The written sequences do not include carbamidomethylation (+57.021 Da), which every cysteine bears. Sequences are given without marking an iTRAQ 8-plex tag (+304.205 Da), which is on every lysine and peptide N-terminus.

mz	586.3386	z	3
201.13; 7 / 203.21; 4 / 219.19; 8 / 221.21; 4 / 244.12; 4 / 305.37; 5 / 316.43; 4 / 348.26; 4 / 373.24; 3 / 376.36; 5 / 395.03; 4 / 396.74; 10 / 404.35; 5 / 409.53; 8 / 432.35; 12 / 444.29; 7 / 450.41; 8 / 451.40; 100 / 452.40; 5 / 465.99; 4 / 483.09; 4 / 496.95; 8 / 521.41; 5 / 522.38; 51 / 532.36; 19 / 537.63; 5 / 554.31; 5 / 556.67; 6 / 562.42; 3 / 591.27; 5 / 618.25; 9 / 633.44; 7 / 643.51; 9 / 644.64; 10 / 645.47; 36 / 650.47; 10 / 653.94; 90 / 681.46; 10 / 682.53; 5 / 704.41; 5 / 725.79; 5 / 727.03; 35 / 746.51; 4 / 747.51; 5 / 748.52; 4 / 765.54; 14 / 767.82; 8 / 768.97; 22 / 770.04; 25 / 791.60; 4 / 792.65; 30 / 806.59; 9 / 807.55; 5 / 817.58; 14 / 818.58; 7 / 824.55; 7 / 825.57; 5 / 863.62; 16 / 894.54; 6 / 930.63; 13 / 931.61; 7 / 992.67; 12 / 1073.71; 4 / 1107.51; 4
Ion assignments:
451.40	y1
522.38	y2
650.47	y3
765.54	y4
894.54	y5
376.36	b1
532.36	b3
645.47	b4
792.65	b5
396.74	b5++
863.62	b6
432.35	b6++
992.67	b7
496.95	b7++
618.25	b9++
653.94	b10++
633.44	y3-NH3
747.51	y4-H2O
348.26	a1
452.40	y1 isotope
Proposed sequence: AGVLFAEDQAK (99%)
Modified residues: only the fixed ones
Molecular formula: C65[13C]14H129N19[15N]2O23
Calculated monoisotopic mass: 1755.9981 Da
Share of listed intensity explained: 58%
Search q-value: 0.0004
Source protein: POP1 homolog, ribonuclease P/MRP subunit (Pop1, D4AE75)
Precursor neutral mass: 1755.994 Da

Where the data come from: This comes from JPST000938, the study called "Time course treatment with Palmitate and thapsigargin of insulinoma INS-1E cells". The material is from Rattus rattus. Sample conditions: material: INS-1E insulinoma cells; strain: INS-1E. Proteins were digested with trypsin. The instrument in this experiment was LTQ Orbitrap Velos; ions were fragmented by CID. Low-resolution MS/MS; allow 0.5 m/z on fragment masses.